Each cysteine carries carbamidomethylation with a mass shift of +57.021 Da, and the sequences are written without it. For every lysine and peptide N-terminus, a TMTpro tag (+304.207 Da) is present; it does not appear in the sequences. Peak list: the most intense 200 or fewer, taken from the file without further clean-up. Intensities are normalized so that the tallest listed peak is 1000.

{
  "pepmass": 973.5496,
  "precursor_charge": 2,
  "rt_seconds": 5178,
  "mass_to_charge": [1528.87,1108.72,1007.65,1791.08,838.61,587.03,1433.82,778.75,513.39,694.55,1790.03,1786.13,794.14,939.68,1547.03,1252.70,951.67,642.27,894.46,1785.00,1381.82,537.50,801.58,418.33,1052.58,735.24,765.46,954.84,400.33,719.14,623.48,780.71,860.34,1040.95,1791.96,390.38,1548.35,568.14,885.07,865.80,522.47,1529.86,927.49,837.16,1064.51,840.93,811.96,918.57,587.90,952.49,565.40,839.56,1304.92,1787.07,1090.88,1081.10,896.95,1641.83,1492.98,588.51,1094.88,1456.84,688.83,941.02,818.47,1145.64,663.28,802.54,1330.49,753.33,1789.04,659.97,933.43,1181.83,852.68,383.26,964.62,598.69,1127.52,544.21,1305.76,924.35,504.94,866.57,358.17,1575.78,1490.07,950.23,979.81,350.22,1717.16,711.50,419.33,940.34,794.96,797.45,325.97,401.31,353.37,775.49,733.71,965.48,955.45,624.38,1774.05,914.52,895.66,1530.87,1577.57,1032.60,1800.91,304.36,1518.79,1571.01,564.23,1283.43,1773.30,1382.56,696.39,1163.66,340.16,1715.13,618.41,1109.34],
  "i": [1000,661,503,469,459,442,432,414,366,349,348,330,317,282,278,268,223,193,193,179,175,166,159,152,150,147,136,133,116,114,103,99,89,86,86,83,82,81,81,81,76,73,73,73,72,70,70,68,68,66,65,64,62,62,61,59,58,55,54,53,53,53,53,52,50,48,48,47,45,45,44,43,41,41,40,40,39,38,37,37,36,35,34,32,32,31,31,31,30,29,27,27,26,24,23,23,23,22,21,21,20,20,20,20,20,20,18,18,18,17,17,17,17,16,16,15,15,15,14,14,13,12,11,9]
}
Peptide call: IFEAEITPVEIPQR, low, 50% or LFEAEITPVEIPQR, low, 50%
The sequence fits with Ile and with Leu.
Matched peaks (best match): 383.26 y3-NH3, 390.38 a1, 400.33 y3, 401.31 y3 iso1, 418.33 b1, 419.33 b1 iso1, 513.39 y4, 537.50 a2, 565.40 b2, 642.27 y5, 694.55 b3, 765.46 b4, 838.61 y7, 839.56 y7 iso1, 894.46 b5, 895.66 b5 iso1, 939.68 y8, 964.62 p-H2O(2+), 1007.65 b6, 1052.58 y9, 1108.72 b7, 1181.83 y10, 1252.70 y11, 1304.92 b9, 1305.76 b9 iso1, 1381.82 y12, 1433.82 b10, 1528.87 y13, 1529.86 y13 iso1, 1547.03 b11

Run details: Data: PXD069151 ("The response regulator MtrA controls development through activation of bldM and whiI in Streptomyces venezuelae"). Source species: Streptomyces venezuelae. Conditions of this sample: strain: NRRL B-65442; material: mycelium from agar colonies; time: 5 days; mixed channels: wild type and mtrA deletion, each on MYM agar and R2YE agar; genome: NZ_CP018074.1. Cleavage enzyme: trypsin. Spectra were recorded on Orbitrap Eclipse using CID fragmentation. Fragment tolerance: 0.5 m/z.